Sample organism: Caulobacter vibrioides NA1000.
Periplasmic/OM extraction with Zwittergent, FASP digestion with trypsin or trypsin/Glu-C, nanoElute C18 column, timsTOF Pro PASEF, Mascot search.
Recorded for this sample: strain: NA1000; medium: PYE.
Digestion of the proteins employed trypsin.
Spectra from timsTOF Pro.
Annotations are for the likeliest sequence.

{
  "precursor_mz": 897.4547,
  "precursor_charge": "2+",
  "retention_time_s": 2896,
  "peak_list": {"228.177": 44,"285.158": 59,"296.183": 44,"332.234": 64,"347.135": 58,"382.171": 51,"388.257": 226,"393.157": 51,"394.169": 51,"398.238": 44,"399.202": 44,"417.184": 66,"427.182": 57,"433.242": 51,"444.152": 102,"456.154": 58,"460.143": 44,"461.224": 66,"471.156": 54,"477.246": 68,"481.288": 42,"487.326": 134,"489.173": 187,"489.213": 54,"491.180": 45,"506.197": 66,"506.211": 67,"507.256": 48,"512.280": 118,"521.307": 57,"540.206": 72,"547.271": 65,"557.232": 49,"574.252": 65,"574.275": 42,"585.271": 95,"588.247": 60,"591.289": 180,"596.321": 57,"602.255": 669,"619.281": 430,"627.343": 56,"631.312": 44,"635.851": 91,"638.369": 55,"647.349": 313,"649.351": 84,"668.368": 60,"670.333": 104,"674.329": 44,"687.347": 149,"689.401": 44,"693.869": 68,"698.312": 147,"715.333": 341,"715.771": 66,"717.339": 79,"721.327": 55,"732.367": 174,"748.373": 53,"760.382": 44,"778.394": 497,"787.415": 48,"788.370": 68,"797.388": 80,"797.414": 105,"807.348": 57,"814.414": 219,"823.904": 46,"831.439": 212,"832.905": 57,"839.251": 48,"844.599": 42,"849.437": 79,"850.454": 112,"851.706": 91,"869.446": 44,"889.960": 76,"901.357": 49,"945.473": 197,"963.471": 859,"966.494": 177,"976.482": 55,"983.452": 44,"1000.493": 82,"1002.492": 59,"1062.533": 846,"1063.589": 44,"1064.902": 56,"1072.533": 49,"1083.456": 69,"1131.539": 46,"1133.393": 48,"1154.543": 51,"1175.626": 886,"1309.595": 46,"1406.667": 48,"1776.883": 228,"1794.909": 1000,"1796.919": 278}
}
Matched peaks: y4 (388.257) | internal GNIL (398.238) | y5 (487.326) | b5-NH3 (489.173) | b5 (506.197) | a6 (591.289) | b6-NH3 (602.255) | b6 (619.281) | y6 (647.349) | b7-NH3 (715.333) | b7 (732.367) | y7 (778.394) | y15 2+ (787.415) | b8-NH3 (814.414) | b8 (831.439) | y8 (849.437) | b9 (945.473) | y9 (963.471) | y10 (1062.533) | y11 (1175.626) | b13 (1406.667)
Rank 1: GYNGNILVNAMC[+57.0215]VGLAK [0.99]
Mass error: -0.9 ppm
Order not fixed by the main ion series: G1-Y2, N3-N5, G14-K17